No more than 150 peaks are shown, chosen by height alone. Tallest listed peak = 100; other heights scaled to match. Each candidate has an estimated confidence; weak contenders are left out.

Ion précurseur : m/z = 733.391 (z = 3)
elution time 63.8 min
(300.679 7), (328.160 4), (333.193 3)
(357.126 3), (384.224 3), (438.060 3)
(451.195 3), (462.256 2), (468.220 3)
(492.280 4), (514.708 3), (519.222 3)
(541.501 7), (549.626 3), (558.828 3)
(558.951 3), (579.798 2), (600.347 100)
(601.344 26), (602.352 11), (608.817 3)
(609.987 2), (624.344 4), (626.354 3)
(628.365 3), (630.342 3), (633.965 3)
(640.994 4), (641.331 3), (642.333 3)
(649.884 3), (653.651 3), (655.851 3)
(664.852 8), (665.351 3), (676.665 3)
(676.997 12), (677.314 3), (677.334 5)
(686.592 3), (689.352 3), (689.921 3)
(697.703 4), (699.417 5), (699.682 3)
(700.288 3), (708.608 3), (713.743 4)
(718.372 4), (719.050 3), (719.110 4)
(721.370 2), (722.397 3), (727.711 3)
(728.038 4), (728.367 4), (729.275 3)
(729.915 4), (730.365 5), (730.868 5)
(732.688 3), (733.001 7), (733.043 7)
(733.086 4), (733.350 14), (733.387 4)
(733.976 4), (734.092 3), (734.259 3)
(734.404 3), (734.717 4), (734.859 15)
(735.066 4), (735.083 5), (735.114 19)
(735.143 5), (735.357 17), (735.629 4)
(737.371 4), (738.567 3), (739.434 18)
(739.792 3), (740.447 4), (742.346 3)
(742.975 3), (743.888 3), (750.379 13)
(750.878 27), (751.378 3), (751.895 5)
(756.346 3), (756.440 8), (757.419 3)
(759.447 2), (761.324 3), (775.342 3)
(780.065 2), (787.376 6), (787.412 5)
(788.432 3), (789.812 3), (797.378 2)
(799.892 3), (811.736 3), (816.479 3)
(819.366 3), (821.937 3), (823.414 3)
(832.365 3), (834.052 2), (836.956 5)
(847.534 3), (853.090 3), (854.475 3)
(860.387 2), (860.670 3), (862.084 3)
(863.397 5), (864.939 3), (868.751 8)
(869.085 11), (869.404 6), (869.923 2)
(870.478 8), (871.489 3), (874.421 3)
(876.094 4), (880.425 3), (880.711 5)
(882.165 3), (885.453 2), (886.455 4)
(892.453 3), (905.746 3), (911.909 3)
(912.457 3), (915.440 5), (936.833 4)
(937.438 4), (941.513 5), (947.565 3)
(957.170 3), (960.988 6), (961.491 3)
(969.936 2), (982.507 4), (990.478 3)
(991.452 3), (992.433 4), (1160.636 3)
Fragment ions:
- 600.347: y6
- 300.679: y6++
- 699.417: y7 +V
- 756.440: y8 +G
- 870.478: y9 +N
- 941.513: y10 +A
- 608.817: y12++ +FQ
- 730.365: y14++ +NE
- 384.224: b4
- 626.354: b6 +EL
- 739.434: b7 +I
- 982.507: b9 +NE
- 462.256: y10-H2O++
- 721.370: y14-H2O++
- 722.397: b7-NH3
- 727.711: parent-NH3+++
- 733.387: parent+++
- 519.222: int. NEFQ
- 601.344: y6 isotope
- 602.352: y6 2nd isotope
- 730.868: y14++ isotope
- 871.489: y9 isotope
Proposed sequence: LGNVELINEFQANGVPASGIR
Assignment confidence: good
PTMs: none; Molecular formula: C96H156N28O31; Intensity explained: 30%; Bond coverage: 9 of 20; Protein match: Unconventional myosin-Ia (MYO1A, P10568); Position in protein: 274-294; Organism: Bos taurus; Measured neutral mass: 2197.151 Da; Residues the ladder does not order: L1-V4, E5-L6, N8-E9, F10-Q11, P16-R21

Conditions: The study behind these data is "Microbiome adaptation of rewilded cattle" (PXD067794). Organism of origin: Bos taurus. Sample details: material: feces; setting: rewilded free-ranging herd, forest and coastal foraging; extract: microbial cell protein, in-gel tryptic digest. Proteolysis was carried out with trypsin. MS/MS acquired on timsTOF Pro.